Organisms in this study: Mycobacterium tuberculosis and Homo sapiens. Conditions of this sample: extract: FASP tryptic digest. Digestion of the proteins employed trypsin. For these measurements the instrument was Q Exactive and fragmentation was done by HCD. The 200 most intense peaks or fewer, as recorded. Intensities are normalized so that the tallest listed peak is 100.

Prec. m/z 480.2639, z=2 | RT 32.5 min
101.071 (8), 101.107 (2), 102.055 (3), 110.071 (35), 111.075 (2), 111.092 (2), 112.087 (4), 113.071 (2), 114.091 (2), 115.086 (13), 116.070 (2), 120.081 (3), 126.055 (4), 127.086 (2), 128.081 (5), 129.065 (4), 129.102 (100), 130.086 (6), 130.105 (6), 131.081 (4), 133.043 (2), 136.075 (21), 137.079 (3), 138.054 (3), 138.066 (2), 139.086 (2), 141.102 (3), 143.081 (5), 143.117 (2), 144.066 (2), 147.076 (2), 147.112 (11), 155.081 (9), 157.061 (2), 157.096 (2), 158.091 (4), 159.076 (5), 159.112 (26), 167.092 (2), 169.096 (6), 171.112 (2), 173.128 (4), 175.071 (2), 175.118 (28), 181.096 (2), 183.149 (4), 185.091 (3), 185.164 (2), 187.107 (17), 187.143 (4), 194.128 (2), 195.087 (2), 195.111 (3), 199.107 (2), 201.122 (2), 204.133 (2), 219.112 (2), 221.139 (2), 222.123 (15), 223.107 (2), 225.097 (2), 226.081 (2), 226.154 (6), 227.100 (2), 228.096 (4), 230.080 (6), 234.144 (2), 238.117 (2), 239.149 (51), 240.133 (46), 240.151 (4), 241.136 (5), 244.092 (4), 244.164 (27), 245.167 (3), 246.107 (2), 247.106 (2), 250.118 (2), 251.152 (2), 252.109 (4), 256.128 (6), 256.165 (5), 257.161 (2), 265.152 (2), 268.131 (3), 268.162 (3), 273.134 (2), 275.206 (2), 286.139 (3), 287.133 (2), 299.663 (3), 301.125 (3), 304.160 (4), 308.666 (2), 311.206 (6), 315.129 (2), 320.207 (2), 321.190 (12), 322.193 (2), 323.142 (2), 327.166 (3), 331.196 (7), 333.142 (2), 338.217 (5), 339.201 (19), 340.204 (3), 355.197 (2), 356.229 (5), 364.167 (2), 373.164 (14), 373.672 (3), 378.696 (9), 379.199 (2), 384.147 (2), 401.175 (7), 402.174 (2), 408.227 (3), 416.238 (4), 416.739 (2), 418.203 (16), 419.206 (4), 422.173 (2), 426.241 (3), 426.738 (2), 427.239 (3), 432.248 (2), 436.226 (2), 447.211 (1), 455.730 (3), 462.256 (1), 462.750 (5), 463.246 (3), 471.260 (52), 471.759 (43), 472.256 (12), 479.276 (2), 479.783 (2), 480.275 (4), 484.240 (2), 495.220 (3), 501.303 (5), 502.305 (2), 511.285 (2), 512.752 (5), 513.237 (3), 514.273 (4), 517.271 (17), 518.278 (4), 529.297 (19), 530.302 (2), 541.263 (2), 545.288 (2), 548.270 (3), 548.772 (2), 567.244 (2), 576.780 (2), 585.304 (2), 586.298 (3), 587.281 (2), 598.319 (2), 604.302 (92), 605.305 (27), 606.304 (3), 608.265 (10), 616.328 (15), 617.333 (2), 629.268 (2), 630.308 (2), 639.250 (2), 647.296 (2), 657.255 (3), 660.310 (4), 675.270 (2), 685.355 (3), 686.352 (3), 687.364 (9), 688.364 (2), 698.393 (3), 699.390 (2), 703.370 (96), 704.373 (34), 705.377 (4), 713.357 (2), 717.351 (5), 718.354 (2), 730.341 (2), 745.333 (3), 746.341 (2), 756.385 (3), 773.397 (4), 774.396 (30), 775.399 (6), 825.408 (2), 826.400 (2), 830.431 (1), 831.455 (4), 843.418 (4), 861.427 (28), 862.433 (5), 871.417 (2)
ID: QKVSVNER (99%)
Modifications: none; Molecular formula: C39H70N14O14; Precursor error: -6.6 ppm; Intensity explained: 46%; Bond coverage: 7 of 7; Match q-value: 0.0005; Protein: Haptoglobin (HP, P00738); Neutral mass: 958.513 Da; Stretches of unproven order: none
Fragment assignments:
* 101.07 = a1
* 101.11 = Imm-K
* 102.06 = Imm-E
* 112.09 = Imm-R-NH3
* 158.09 = y1-NH3
* 159.11 = internal VS-CO
* 169.10 = internal VS-H2O
* 175.12 = y1
* 187.11 = internal VS
* 226.08 = internal NE-H2O
* 239.15 = b2-H2O
* 240.13 = b2-NH3
* 240.15 = b2-H2O iso1
* 241.14 = b2-NH3 iso1
* 244.09 = internal NE
* 257.16 = b2
* 287.13 = y2-NH3
* 304.16 = y2
* 338.22 = b3-H2O
* 339.20 = b3-NH3
* 340.20 = b3-NH3 iso1
* 356.23 = b3
* 401.18 = y3-NH3
* 402.17 = y3-NH3 iso1
* 416.24 = y7++
* 416.74 = y7++ iso1
* 418.20 = y3
* 419.21 = y3 iso1
* 471.26 = precursor-H2O++
* 471.76 = precursor-H2O++ iso1
* 517.27 = y4
* 518.28 = y4 iso1
* 587.28 = y5-NH3
* 604.30 = y5
* 605.31 = y5 iso1
* 606.30 = y5 iso2
* 685.36 = y6-H2O
* 703.37 = y6
* 704.37 = y6 iso1
* 705.38 = y6 iso2